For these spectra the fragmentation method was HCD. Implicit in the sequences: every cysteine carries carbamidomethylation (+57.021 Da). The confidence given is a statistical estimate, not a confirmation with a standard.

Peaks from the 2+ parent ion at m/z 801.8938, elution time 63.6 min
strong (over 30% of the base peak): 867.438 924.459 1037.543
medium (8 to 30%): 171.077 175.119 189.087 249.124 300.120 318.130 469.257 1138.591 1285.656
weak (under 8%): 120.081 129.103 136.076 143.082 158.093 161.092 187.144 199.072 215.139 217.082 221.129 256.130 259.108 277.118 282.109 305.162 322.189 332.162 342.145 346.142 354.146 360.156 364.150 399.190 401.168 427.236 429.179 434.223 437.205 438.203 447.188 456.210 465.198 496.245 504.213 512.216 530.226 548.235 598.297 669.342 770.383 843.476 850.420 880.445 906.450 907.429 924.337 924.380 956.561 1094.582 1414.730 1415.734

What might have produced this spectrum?
TSEFTLGPTAEFFR
Conf.: very strong, 99%
Not ruled out: n/a

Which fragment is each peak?
120.081: imm(F); 158.093: y1-NH3; 161.092: a2; 171.077: b2-H2O; 175.119: y1; 187.144: internal TL-CO; 189.087: b2; 199.072: internal SE-H2O; 215.139: internal TL; 217.082: internal SE; 221.129: internal FT-CO; 249.124: internal FT; 256.130: internal GPT; 259.108: internal EF-H2O; 277.118: internal EF; 300.120: b3-H2O; 305.162: y2-NH3; 318.130: b3; 322.189: y2; 346.142: internal SEF-H2O; 364.150: internal SEF; 399.190: internal PTAE; 434.223: y7 2+; 437.205: a4; 447.188: b4-H2O; 465.198: b4; 469.257: y3; 548.235: b5-H2O; 598.297: y4; 669.342: y5; 770.383: y6; 867.438: y7; 906.450: y8-H2O; 907.429: y8-NH3; 924.459: y8; 1037.543: y9; 1138.591: y10; 1285.656: y11

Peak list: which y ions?
y1, y2, y3, y4, y5, y6, y7, y8, y9, y10 and y11.

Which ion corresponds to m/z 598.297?
The signal at m/z 598.297 is annotated y4: the last 4 residues (EFFR), charge 1+.

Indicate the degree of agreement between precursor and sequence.
The m/z calculates to 801.8936, so the error is +0.3 ppm.

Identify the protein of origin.
UDP-N-acetylhexosamine pyrophosphorylase-like protein 1 (UAP1L1, Q3KQV9), residues 169 to 182.